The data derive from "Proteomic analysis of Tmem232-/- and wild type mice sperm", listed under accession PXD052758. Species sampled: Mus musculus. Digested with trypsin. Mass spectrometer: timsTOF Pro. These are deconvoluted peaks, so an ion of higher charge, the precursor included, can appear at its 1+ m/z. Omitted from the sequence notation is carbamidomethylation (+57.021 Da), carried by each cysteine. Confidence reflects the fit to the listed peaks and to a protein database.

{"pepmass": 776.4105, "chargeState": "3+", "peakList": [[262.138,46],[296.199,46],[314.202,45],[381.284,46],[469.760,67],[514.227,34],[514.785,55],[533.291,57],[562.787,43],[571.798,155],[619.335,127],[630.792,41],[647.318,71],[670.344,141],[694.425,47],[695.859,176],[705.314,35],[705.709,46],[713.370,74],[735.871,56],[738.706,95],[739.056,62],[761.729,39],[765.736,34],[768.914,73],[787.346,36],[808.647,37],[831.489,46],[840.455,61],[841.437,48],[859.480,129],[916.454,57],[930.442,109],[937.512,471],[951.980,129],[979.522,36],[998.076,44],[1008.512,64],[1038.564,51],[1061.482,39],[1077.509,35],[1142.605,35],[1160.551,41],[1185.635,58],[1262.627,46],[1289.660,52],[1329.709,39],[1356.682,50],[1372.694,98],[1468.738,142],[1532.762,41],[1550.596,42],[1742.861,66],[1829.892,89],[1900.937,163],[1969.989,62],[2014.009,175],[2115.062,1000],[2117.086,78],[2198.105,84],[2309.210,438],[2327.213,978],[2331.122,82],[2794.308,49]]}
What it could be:
1. LVTLASHHPADFTPAVHASLDK: near certain
Modified residues: none; Calculated monoisotopic mass: 2326.2070 Da; Error: +1.2 ppm; Share of listed intensity explained: 63%; Measured neutral mass: 2326.210 Da; Specificity: one end was not made by the enzyme
Marked peaks: 262.138 y2 | 296.199 b3-H2O | 314.202 b3 | 469.760 b9-H2O²⁺ | 533.291 y5 | 562.787 b11-H2O²⁺ | 571.798 b11²⁺ | 670.344 y6 | 695.859 b13²⁺ | 831.489 a8 | 840.455 y8 | 859.480 b8 | 937.512 y9 | 1038.564 y10 | 1142.605 b11 | 1185.635 y11 | 1289.660 b12 | 1372.694 b13-H2O | 1468.738 y14 | 1742.861 y16 | 1829.892 y17 | 1900.937 y18 | 2014.009 y19 | 2115.062 y20 | 2327.213 p